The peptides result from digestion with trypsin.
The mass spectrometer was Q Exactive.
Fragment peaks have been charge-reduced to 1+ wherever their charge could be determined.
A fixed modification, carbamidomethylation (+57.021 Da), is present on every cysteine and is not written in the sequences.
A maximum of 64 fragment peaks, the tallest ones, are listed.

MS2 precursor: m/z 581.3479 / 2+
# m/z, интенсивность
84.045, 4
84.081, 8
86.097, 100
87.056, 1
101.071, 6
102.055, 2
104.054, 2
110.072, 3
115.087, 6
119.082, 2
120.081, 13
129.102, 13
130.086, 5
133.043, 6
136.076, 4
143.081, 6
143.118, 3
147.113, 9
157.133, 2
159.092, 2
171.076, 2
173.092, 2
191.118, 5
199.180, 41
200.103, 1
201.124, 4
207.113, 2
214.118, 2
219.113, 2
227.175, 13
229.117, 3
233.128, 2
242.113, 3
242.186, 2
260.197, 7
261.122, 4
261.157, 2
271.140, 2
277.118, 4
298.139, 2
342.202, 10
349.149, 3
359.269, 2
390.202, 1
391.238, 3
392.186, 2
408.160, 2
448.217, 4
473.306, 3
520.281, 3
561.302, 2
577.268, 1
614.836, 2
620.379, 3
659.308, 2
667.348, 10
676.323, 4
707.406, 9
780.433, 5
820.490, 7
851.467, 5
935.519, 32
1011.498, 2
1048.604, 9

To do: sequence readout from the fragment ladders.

At charge 2+, a precursor m/z of 581.3479 gives a neutral mass of 1160.681 Da.

y ladder from the C-terminus, baseline water + proton = 19.018:
y1 147.113: +128.095 = K
y2 260.197: +113.084 = L/I
y3 359.269: +99.072 = V
y4 473.306: +114.037 = N
y5 620.379: +147.073 = F
y6 707.406: +87.027 = S
y7 820.490: +113.084 = L/I
y8 935.519: +115.029 = D
y9 1048.604: +113.085 = L/I
Mass difference, last y ion to MH+: 113.08 = L/I

We read the b series from the N-terminus, starting from a proton (1.007):
b2 227.175: +226.168 = possibly L/I + L/I
b3 342.202: +115.027 = D

It matches ILDLSFNVIK, which is 1160.681 Da by calculation. Telling L from I takes more than these masses.

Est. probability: 99%
Peak identities: 147.113 -> y1; 260.197 -> y2; 359.269 -> y3; 473.306 -> y4; 620.379 -> y5; 707.406 -> y6; 820.490 -> y7; 935.519 -> y8; 1048.604 -> y9; 227.175 -> b2; 342.202 -> b3; 129.102 -> y1-H2O; 130.086 -> y1-NH3; 242.186 -> y2-H2O; 199.180 -> a2; 201.124 -> int(LS); 214.118 -> int(NV); 229.117 -> int(LD); 349.149 -> int(SFN); 448.217 -> int(SFNV); 84.081 -> immonium K-NH3; 86.097 -> immonium L/I; 87.056 -> immonium N; 120.081 -> immonium F